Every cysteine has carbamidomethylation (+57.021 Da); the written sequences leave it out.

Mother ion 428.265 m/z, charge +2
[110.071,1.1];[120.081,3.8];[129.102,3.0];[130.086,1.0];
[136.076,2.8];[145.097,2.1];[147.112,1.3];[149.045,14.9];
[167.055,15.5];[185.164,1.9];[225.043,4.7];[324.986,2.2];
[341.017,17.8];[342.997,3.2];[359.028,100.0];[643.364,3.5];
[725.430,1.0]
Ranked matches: {"VLGWKPR": "60%"}
Ions assigned:
643.364: y5
185.164: a2

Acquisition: The proteins underwent trypsin digestion. The experiment used Orbitrap Fusion as its mass spectrometer. The software merged each recognised isotope cluster into one peak at charge 1.